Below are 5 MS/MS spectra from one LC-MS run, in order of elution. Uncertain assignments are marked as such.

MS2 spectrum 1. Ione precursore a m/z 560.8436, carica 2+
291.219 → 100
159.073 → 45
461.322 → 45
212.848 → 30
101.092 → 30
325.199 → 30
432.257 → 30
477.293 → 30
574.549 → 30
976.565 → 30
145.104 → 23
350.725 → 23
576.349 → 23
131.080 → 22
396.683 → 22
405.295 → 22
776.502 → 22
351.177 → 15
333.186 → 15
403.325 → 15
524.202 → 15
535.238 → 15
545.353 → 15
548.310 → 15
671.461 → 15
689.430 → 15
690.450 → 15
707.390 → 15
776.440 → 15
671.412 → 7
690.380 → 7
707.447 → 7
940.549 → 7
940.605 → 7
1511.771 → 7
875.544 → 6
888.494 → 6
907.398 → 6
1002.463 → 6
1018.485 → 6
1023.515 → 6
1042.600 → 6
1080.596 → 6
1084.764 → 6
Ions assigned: -
Putative peptide: no confident match

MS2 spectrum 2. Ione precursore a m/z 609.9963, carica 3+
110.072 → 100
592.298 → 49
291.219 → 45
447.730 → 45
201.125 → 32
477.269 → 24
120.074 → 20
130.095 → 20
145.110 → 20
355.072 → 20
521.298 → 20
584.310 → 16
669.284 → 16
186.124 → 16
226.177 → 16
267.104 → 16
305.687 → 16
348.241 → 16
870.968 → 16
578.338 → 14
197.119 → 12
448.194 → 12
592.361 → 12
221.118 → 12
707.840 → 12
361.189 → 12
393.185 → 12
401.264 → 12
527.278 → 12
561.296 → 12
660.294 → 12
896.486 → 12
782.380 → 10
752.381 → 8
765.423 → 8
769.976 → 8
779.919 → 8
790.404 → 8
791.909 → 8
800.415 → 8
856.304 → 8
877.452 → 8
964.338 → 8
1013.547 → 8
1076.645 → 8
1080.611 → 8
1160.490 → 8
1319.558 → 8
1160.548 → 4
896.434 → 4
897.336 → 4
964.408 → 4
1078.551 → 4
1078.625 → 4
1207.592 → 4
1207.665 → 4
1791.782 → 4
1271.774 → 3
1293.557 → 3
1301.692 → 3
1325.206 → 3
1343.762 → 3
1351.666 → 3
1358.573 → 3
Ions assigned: -
Putative peptide: none found

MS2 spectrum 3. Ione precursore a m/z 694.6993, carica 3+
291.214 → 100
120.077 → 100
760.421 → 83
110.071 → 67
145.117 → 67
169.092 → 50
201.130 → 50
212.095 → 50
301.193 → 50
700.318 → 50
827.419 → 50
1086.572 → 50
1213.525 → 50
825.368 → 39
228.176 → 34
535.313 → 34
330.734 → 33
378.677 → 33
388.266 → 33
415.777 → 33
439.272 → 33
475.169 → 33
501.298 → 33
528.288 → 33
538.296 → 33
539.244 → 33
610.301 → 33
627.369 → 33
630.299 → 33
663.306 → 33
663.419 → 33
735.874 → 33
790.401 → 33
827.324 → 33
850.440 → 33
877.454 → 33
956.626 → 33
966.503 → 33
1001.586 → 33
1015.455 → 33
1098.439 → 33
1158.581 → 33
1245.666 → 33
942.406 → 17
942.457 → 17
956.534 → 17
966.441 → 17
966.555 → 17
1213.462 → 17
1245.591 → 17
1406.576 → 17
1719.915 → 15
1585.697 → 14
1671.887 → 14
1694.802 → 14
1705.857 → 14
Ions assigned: -
Putative peptide: no confident match

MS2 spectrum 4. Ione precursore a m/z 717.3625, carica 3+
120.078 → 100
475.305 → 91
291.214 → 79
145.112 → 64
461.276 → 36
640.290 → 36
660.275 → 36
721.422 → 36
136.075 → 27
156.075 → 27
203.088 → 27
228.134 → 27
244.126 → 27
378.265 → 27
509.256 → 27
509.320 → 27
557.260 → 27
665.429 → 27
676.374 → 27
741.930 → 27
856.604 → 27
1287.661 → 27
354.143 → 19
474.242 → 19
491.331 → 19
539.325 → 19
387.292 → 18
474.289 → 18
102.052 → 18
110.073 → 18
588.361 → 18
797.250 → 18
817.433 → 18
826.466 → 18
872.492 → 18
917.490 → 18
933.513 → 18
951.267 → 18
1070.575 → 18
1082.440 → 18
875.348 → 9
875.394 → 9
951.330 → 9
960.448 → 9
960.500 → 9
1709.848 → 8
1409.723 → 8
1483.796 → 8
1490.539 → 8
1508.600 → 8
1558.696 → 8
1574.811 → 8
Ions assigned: -
Putative peptide: unidentified

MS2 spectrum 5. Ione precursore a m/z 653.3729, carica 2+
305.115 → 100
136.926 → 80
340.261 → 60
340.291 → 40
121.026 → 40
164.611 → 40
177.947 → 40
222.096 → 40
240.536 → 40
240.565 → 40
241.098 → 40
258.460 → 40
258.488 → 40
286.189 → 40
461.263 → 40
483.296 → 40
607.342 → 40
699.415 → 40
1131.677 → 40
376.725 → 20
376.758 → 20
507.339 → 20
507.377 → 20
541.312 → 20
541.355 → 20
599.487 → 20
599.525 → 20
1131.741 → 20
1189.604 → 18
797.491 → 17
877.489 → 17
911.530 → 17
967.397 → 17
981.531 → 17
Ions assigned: -
Putative peptide: unidentified

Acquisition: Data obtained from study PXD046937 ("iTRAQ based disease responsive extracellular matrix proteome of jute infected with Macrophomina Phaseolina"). Organism: Corchorus olitorius. Recorded for this sample: run type: fraction series; material: seedling extracellular matrix; extract: CaCl2-extracted cell wall proteins; itraq mix: uninfected control (114), Macrophomina phaseolina infected 24 h (115), 48 h (116), 96 h (117); fraction: SCX fraction 4. The digesting enzyme was trypsin. Spectra from TripleTOF 6600.